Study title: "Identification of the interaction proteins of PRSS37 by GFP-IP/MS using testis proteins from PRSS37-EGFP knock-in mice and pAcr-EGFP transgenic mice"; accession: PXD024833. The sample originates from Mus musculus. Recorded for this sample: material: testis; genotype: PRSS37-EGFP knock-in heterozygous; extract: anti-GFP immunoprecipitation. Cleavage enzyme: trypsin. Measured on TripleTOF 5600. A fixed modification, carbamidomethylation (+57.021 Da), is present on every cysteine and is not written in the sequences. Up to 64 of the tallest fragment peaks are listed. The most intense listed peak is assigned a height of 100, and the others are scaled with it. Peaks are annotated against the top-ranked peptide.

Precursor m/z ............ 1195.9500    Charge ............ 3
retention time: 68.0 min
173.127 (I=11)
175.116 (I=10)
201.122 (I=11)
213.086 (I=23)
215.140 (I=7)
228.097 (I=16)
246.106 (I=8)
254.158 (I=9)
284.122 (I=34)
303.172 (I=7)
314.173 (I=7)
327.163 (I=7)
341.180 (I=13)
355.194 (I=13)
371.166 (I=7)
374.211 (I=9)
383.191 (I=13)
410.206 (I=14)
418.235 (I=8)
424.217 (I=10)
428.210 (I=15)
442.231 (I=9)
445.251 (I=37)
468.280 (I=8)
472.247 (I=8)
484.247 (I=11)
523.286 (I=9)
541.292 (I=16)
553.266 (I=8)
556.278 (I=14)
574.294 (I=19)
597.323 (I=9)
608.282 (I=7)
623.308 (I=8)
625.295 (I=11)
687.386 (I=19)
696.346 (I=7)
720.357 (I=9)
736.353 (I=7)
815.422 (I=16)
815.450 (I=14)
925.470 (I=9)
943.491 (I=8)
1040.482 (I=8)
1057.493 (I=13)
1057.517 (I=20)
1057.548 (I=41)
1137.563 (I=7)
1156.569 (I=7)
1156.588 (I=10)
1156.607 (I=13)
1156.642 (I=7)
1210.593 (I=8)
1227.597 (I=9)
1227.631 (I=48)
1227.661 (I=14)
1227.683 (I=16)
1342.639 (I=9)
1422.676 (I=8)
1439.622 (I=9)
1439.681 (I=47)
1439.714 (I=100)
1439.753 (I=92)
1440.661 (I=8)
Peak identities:
m/z 175.116: y1
m/z 303.172: y2
m/z 374.211: y3
m/z 445.251: y4
m/z 574.294: y5
m/z 687.386: y6
m/z 815.450: y7
m/z 943.491: y8
m/z 472.247: y8^2+
m/z 1057.548: y9
m/z 1156.607: y10
m/z 1227.631: y11
m/z 1342.639: y12
m/z 1439.714: y13
m/z 720.357: y13^2+
m/z 1227.661: y24^2+
m/z 201.122: b2
m/z 556.278: y5-18
m/z 925.470: y8-18
m/z 1210.593: y11-17
m/z 1422.676: y13-17
m/z 327.163: b4-18
m/z 428.210: b5-18
m/z 541.292: b6-18
m/z 173.127: a2
m/z 213.086: internal PD
m/z 215.140: internal TL
m/z 228.097: internal SGT-18
m/z 246.106: internal SGT
m/z 284.122: internal PDA
m/z 371.166: internal NQQ
m/z 383.191: internal PDAV
m/z 484.247: internal NQQL
m/z 625.295: internal PDAVNQ
Matches:
1. SLSGTLTELDDKLSSGLTSGALPDAVNQQLEAAQR: 0.90
Modifications: none; Monoisotopic mass: 3584.8170 Da; Bonds covered: 15 of 34; Species: Mus musculus; Precursor neutral mass: 3584.828 Da